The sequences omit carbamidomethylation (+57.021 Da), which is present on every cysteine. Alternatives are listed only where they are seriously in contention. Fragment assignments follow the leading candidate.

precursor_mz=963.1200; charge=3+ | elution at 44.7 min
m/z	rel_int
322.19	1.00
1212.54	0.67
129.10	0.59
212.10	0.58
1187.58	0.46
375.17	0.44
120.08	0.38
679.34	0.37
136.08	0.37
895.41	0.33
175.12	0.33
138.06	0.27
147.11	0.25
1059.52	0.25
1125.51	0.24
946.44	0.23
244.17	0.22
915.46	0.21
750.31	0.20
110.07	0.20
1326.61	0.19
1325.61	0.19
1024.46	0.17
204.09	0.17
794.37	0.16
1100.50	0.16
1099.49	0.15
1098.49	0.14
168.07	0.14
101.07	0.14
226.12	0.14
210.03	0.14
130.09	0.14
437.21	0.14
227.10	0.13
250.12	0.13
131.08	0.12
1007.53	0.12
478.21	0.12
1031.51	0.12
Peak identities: 322.19: y2, 1212.54: y10, 212.10: int NP, 1187.58: b11, 120.08: imm F, 679.34: y5, 136.08: imm Y, 895.41: y7, 175.12: y1, 1059.52: b10, 1125.51: y9, 946.44: b9, 750.31: b7, 110.07: imm H, 1326.61: y11 isotope, 1325.61: y11, 1024.46: y8, 794.37: y6, 101.07: imm Q, 226.12: int PQ, 437.21: y3, 131.08: a2, 478.21: int PQDH
Peptide matches:
* SANPQDHPVIQPN(deam)YLSTETDIEDFR (70%)
* SANPQDHPVIQPNYLSTETDIEDFR as its M+1 isotope (30%)
Either deamidation, or the instrument picked a heavier isotope.
Source protein: Choline dehydrogenase, mitochondrial (CHDH, Q8NE62)
Precursor neutral mass: 2886.338 Da

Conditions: Sample organism: Homo sapiens. Sample details: material: ejaculated spermatozoa. The protein sample was treated with trypsin for digestion. Peptide fragmentation: HCD.